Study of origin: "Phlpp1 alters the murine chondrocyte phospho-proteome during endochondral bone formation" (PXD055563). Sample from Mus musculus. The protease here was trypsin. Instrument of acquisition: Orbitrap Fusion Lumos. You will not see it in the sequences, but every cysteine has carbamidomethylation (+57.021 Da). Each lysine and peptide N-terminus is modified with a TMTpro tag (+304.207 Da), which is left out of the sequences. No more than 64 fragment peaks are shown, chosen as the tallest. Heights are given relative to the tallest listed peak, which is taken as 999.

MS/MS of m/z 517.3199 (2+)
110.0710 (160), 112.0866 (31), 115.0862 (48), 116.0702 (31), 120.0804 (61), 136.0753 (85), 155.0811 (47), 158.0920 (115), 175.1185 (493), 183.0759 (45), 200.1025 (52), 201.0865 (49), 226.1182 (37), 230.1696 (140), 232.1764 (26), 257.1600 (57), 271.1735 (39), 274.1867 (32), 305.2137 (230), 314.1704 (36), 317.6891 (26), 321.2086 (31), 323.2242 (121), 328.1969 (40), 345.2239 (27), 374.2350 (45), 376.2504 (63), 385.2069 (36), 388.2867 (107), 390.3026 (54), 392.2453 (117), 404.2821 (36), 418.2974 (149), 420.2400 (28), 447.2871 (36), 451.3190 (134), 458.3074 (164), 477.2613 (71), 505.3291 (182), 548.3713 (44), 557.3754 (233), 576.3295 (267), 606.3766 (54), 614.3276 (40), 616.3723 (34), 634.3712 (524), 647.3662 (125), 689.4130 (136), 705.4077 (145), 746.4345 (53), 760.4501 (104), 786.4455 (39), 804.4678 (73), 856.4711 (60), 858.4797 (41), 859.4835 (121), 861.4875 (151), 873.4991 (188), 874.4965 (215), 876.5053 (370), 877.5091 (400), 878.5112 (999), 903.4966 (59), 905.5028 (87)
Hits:
* AAELAVR - 0.99
Mods: only the fixed ones
Chemical formula: C39[13C]7H81N11[15N]2O13
Calculated monoisotopic mass: 1032.6252 Da
Precursor mass error: +0.0 ppm
Share of listed intensity explained: 23%
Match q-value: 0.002
Protein: DnaJ homolog subfamily C member 17 (Dnajc17, Q91WT4)
Protein positions: 226-232
Order not shown by the fragments: none
Assigned peaks:
110.0710 160 none
112.0866 31 immonium R-NH3
115.0862 48 none
116.0702 31 none
120.0804 61 none
136.0753 85 none
155.0811 47 none
158.0920 115 y1-NH3
175.1185 493 y1
183.0759 45 none
200.1025 52 none
201.0865 49 none
226.1182 37 none
230.1696 140 none
232.1764 26 none
257.1600 57 y2-NH3
271.1735 39 none
274.1867 32 y2
305.2137 230 cleaved tag
314.1704 36 none
317.6891 26 none
321.2086 31 none
323.2242 121 none
328.1969 40 y3-NH3
345.2239 27 y3
374.2350 45 none
376.2504 63 b1
385.2069 36 none
388.2867 107 none
390.3026 54 none
392.2453 117 none
404.2821 36 none
418.2974 149 none
420.2400 28 none
447.2871 36 b2
451.3190 134 none
458.3074 164 y4
477.2613 71 none
505.3291 182 none
548.3713 44 none
557.3754 233 none
576.3295 267 b3
606.3766 54 none
614.3276 40 none
616.3723 34 none
634.3712 524 none
647.3662 125 none
689.4130 136 b4
705.4077 145 none
746.4345 53 none
760.4501 104 b5
786.4455 39 none
804.4678 73 none
856.4711 60 none
858.4797 41 none
859.4835 121 none
861.4875 151 none
873.4991 188 none
874.4965 215 none
876.5053 370 none
877.5091 400 none
878.5112 999 none
903.4966 59 none
905.5028 87 none